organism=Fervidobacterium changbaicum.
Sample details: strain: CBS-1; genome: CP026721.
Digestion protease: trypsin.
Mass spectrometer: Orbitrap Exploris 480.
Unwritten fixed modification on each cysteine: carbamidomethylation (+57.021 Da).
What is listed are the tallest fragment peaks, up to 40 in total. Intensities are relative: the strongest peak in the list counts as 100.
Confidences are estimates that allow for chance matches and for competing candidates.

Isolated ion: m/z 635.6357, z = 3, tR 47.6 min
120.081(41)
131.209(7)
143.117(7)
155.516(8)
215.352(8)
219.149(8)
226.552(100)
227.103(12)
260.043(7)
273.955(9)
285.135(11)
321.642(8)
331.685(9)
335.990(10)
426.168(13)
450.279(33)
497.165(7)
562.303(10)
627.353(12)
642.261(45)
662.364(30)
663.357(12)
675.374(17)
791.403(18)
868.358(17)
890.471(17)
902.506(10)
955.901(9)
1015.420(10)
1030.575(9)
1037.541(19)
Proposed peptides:
1) HFQDNPEFVEPDFRK 0.99
Mods: none
Elemental formula: C87H121N23O26
Calculated monoisotopic mass: 1903.8853 Da
Mass error: -0.0 ppm
Matched intensity: 52%
Bonds covered: 7 of 14
Order not fixed by the main ion series: H1-F2, Q3-N5, P6-E7, P11-D12, F13-K15
Ion assignments:
| m/z | ion |
|---|---|
| 450.28 | y(3) |
| 662.36 | y(5) |
| 331.69 | y(5)(2+) |
| 791.40 | y(6) |
| 890.47 | y(7) |
| 1037.54 | y(8) |
| 285.14 | b(2) |
| 642.26 | b(5) |
| 868.36 | b(7) |
| 1015.42 | b(8) |
| 426.17 | b(7)-17(2+) |
| 227.10 | int PE |
| 120.08 | immonium F |